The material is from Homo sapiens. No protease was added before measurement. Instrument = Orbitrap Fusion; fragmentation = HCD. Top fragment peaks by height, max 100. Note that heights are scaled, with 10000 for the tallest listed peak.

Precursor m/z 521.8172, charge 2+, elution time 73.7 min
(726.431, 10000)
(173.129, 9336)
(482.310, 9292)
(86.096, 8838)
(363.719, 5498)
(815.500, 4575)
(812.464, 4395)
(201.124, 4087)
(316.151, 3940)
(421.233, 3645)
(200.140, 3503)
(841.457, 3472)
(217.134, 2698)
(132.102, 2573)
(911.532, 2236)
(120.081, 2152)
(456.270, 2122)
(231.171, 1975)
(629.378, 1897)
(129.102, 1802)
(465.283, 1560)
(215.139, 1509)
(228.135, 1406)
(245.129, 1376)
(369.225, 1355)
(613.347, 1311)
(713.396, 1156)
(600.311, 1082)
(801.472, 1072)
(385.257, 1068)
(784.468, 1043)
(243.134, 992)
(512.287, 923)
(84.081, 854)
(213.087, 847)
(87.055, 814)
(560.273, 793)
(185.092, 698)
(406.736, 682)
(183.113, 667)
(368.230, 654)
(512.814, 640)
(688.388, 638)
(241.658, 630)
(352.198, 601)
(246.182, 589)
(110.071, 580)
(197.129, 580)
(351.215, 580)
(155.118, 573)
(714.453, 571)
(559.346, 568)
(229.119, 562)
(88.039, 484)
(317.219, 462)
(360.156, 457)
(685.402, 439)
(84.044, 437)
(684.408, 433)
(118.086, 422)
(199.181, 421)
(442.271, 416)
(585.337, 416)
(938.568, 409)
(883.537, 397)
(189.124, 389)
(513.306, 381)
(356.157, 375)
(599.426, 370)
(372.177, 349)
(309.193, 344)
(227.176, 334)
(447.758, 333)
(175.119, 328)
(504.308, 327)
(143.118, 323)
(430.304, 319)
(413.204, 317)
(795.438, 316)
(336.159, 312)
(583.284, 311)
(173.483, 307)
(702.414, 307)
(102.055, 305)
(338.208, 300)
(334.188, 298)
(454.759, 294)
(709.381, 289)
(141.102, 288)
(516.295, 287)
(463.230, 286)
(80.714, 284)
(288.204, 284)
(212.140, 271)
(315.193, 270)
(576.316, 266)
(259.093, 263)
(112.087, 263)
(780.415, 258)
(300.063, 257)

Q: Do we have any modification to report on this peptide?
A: No reportable modification.

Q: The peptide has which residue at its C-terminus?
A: It is leucine or isoleucine (L/I).

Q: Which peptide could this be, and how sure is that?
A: NLTDRIVVI (99%)

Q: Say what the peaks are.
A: [(132.102, "y1"), (231.171, "y2"), (599.426, "y5"), (714.453, "y6"), (815.500, "y7"), (228.135, "b2"), (600.311, "b5"), (713.396, "b6"), (812.464, "b7"), (406.736, "b7++"), (911.532, "b8"), (456.270, "b8++"), (583.284, "b5-NH3"), (795.438, "b7-NH3"), (447.758, "b8-NH3++"), (87.055, "a1"), (200.140, "a2"), (685.402, "a6"), (784.468, "a7"), (883.537, "a8"), (512.814, "precursor-H2O++"), (513.306, "precursor-NH3++"), (86.096, "L/I immonium"), (88.039, "D immonium"), (112.087, "R-NH3 immonium")]
Looks chimeric with: SLDPFPPRI, charge 2, m/z 521.29; its peaks: b2 201.124, y2 288.204, b3 316.151, y3 385.257, b4 413.204, y4 482.310, b5 560.273, y5 629.378, y6 726.431, y7 841.457